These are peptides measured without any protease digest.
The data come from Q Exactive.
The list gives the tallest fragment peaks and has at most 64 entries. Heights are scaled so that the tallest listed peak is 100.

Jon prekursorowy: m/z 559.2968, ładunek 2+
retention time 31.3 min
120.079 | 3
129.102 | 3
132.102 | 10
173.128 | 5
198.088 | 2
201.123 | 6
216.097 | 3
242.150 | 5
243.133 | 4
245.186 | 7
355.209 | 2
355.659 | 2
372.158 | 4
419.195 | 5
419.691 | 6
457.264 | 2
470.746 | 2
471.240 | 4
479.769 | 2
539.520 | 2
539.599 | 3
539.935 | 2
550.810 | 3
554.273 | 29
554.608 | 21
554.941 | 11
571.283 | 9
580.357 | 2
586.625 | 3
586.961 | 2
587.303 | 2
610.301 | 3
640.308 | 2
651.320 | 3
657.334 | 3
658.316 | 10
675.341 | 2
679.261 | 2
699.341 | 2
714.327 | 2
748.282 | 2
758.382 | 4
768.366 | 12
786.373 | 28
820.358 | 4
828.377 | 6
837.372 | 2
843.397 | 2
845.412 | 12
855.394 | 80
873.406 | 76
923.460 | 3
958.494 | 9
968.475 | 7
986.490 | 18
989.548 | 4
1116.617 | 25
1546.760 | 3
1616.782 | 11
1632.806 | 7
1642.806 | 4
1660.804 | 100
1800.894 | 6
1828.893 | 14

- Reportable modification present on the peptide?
  No, none to report.

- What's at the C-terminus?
  That is leucine or isoleucine (L/I).

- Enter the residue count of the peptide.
  It has 10 residues.

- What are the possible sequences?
  SPRTESQSLL [very strong]

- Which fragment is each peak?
  132.102 is y1, 173.128 is int SL-CO, 198.088 is int SQ-H2O, 201.123 is int SL, 216.097 is int SQ, 245.186 is y2, 355.209 is int PRT, 571.283 is b5, 640.308 is b6-H2O, 658.316 is b6, 699.341 is int PRTESQ, 758.382 is a7, 768.366 is b7-H2O, 786.373 is b7, 845.412 is a8, 855.394 is b8-H2O, 873.406 is b8, 958.494 is a9, 968.475 is b9-H2O, 986.490 is b9

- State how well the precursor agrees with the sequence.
  We calculate m/z 559.2960, so the error is +1.4 ppm.

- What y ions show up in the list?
  y1 and y2.

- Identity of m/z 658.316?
  m/z 658.316 is identified as b6, representing the first 6 residues (SPRTES), charge 1+.

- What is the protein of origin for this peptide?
  Histone-lysine N-methyltransferase SETD5 (SETD5, Q9C0A6), residues 1246 to 1255.